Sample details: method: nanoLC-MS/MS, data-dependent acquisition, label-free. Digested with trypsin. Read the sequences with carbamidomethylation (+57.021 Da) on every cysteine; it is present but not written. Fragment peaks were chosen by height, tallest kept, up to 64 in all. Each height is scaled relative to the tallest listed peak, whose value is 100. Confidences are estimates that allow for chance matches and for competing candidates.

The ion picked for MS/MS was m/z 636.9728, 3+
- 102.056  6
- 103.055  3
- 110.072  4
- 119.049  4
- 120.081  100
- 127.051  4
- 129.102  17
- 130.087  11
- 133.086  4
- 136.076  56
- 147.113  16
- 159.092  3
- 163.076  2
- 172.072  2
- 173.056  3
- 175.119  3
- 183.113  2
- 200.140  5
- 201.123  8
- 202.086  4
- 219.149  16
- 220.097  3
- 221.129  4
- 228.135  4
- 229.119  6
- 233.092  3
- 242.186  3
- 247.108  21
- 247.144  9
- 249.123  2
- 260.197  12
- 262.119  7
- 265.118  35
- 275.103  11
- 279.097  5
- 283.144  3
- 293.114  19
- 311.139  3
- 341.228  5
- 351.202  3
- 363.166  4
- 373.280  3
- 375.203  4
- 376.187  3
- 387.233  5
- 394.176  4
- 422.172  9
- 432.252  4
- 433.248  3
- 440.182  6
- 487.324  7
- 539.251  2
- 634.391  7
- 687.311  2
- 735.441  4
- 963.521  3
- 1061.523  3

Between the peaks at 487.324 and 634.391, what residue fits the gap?
Peak-to-peak difference 147.067; matches phenylalanine (F), residue mass 147.068.

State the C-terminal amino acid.
That is lysine (K).

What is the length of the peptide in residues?
Number of residues: 16.

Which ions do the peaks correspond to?
y1 +K (147.113), y2 +L (260.197), y3 +I (373.280), y4 +N (487.324), y5 +F (634.391), y6 +T (735.441), y9 +GGN (963.521), b2 +EY (293.114), b3 +F (440.182), b4 +V (539.251), y1-H2O (129.102), y1-NH3 (130.087), y2-H2O (242.186), y10-NH3 (1061.523), b2-H2O (275.103), b3-H2O (422.172), a1 (102.056), a2 (265.118), internal GN (172.072), internal DG (173.056), internal NI-CO (200.140), internal VE-CO (201.123), internal FV-CO (219.149), internal TF-CO (221.129), internal NI (228.135), internal VE (229.119), internal FV (247.144), internal TF (249.123), internal FN (262.119), internal YD (279.097), internal YF-CO (283.144), internal YF (311.139), internal NTF (363.166), internal FNI (375.203), internal FVE (376.187), imm(F) (120.081), imm(Y) (136.076)

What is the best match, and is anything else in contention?
EYFVEYDGGNTFNILK
ID confidence: almost certain, 99%